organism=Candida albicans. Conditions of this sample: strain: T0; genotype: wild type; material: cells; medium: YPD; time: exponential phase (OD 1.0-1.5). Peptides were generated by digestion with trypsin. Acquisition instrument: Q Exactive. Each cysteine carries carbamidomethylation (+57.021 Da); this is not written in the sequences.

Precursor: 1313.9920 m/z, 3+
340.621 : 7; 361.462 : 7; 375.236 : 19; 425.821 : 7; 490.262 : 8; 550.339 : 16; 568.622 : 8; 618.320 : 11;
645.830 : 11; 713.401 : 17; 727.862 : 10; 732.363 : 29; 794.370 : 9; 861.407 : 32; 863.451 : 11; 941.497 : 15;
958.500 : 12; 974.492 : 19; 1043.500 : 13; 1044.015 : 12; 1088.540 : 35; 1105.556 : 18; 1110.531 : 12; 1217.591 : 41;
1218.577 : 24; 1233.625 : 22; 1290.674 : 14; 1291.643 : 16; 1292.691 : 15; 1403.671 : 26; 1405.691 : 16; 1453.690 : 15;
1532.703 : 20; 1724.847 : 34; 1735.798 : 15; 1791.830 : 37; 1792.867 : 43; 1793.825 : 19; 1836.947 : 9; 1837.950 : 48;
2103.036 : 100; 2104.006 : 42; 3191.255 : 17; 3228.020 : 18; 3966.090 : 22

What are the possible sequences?
VLSHLYSSAFQGYSLALPTLGTTESVENLENQDSLR
Certainty: very strong, 99%
Close rivals: n/a

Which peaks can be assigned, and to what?
ion	m/z
y19	2103.036
b17	1837.950
y10	1217.591
y16	1791.830
y9	1088.540
b16	1724.847
y7	861.407
y6	732.363
y12	1403.671
b11	1233.625
y13	1532.703
y3	375.236
y8	974.492
b10	1105.556
b6	713.401
b5	550.339
b13	1453.690
y19-NH3++	1043.500
b9	958.500
b12++	645.830
y5	618.320
y4	490.262

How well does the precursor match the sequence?
Theoretical m/z 1313.9919; mass error +0.1 ppm.

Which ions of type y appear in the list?
y3, y4, y5, y6, y7, y8, y9, y10, y12, y13, y16 and y19.